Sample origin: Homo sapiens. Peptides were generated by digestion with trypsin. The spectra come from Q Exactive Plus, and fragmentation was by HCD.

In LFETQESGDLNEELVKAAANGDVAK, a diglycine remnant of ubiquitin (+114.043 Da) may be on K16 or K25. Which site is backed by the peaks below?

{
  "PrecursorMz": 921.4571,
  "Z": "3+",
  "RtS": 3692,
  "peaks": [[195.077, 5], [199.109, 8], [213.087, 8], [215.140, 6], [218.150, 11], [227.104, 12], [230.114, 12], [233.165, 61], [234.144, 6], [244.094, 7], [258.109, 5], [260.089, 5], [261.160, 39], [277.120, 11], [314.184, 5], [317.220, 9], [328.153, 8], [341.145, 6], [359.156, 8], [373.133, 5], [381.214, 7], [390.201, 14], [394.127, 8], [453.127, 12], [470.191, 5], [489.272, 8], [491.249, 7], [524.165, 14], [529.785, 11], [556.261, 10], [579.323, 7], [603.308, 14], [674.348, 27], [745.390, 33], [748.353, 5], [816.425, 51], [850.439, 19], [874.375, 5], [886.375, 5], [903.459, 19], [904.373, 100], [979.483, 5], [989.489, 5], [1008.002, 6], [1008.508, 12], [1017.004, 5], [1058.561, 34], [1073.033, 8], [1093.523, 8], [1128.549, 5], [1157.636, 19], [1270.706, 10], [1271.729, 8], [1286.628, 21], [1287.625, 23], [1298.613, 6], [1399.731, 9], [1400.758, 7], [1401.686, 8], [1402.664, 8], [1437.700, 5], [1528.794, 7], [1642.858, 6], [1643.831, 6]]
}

Modified at K16: LFETQESGDLNEELVK[+114.0429]AAANGDVAK. K16, not K25, is consistent with y(7) at 674.348, y(8) at 745.390 and y(9) at 816.425.

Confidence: 0.99
Peaks accounted for: y(2) +AK = 218.15, y(3) +V = 317.22, y(5) +GD = 489.27, y(6) +N = 603.31, y(7) +A = 674.35, y(8) +A = 745.39, y(9) +A = 816.43, y(10) +K[+114.0429] = 1058.56, y(10)(2+) = 529.79, y(11) +V = 1157.64, y(11)(2+) = 579.32, y(12) +L = 1270.71, y(13) +E = 1399.73, y(14) +E = 1528.79, y(15) +N = 1642.86, y(19)(2+) = 1008.00, b(2) +LF = 261.16, b(3) +E = 390.20, b(4) +T = 491.25, b(6) +QE = 748.35, b(20)-18(2+) = 1128.55, a(2) = 233.17, int TQ = 230.11, int NE = 244.09, int QE = 258.11, int SGD = 260.09, int FE = 277.12, int K[+114.0429]A = 314.18, int ETQ-18 = 341.15, int ETQ = 359.16, int NEE = 373.13, y(19)(2+) iso1 = 1008.51